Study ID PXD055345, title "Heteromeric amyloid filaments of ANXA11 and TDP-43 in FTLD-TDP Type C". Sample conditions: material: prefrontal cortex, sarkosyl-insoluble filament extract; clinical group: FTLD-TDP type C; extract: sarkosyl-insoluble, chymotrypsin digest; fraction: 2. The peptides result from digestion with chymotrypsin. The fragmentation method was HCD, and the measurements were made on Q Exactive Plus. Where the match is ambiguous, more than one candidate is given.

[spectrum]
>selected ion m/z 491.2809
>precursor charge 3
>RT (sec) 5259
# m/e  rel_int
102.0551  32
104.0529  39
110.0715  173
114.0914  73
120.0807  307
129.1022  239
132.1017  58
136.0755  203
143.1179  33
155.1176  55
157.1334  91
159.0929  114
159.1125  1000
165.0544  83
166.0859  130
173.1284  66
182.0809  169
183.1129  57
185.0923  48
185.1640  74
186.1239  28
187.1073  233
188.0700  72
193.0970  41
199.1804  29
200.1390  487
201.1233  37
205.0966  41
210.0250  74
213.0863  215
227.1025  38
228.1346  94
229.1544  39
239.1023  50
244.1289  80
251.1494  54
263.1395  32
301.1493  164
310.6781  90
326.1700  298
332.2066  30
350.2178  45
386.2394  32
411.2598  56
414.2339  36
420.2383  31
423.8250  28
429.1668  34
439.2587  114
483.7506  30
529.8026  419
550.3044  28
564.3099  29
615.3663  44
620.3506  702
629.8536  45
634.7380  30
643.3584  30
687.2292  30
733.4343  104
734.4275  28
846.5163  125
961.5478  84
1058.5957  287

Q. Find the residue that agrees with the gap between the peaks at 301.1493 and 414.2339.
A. Gap: 113.0846 | Match: leucine or isoleucine (L/I) | Residue mass: 113.0841

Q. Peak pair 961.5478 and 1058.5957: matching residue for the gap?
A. Gap of 97.0479 observed, consistent with residue mass 97.0528 for proline (P).

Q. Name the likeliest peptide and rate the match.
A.
1. SVNIPDLLPGRKY	0.99

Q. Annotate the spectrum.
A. 182.0809 [y1], 620.3506 [y5], 310.6781 [y5++], 733.4343 [y6], 846.5163 [y7], 961.5478 [y8], 1058.5957 [y9], 529.8026 [y9++], 187.1073 [b2], 301.1493 [b3], 414.2339 [b4], 159.1125 [a2], 386.2394 [a4], 185.0923 [PD-CO internal], 200.1390 [NI-CO internal], 213.0863 [PD internal], 228.1346 [NI internal], 326.1700 [IPD internal], 136.0755 [immonium Y]

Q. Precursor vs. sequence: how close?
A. That is an error of +1.0 ppm, since the calculated m/z is 491.2804.

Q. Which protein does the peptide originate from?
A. Fibronectin (FN1, P02751), residues 774 to 786.

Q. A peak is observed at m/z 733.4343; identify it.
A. At m/z 733.4343: y6, corresponding to the last 6 residues (LPGRKY), charge 1+.